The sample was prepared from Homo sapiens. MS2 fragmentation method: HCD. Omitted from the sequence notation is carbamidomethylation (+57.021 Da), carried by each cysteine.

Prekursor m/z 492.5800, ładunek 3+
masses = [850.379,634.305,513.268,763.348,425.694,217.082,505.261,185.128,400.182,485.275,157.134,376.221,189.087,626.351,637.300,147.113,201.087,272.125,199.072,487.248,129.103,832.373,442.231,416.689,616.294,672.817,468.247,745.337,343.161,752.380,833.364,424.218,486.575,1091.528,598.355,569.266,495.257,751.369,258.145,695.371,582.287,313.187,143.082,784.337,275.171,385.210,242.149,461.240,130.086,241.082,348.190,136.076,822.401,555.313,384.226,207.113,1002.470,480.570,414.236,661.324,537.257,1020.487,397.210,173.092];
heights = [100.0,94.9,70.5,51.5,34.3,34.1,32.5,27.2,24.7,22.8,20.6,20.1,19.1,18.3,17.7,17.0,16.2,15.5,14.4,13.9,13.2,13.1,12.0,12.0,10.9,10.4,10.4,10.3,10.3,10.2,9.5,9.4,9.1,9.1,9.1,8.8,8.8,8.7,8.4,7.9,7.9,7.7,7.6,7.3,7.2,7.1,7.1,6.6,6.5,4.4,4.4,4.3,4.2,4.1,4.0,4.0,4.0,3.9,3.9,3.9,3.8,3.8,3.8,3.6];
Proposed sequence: IAAEAGLSEEETQK
Conf.: very high, 99%
Not ruled out: none in contention
Modifications: none
Chemical formula: C61H102N16O26
Calculated mass: 1474.7151 Da
Mass error: +2.1 ppm
Matched intensity: 83%
Cleavages seen: 11 of 13
Neutral mass: 1474.718 Da
Residues whose order the peaks leave open: I1-A2, A3-E4
Explained peaks: 850.379 is y7, 634.305 is y5, 513.268 is b6, 763.348 is y6, 425.694 is y7++, 217.082 is internal-SE, 505.261 is y4, 185.128 is b2, 485.275 is a6, 157.134 is a2, 376.221 is y3, 189.087 is internal-SE-CO, 626.351 is b7, 637.300 is y12-H2O++, 147.113 is y1, 201.087 is internal-AE, 272.125 is internal-AAE, 199.072 is internal-SE-H2O, 487.248 is y4-H2O, 129.103 is y1-H2O, 832.373 is y7-H2O, 416.689 is y7-H2O++, 616.294 is y5-H2O, 672.817 is y13-H2O++, 745.337 is y6-H2O, 343.161 is internal-AAEA, 486.575 is p-H2O+++, 1091.528 is y10, 598.355 is a7, 495.257 is b6-H2O, 258.145 is y2-NH3, 695.371 is b8-H2O, 143.082 is internal-AA, 275.171 is y2, 385.210 is b4, 242.149 is internal-AGL, 130.086 is y1-NH3, 1002.470 is y9-H2O, 537.257 is y10-H2O++, 1020.487 is y9, 173.092 is internal-AE-CO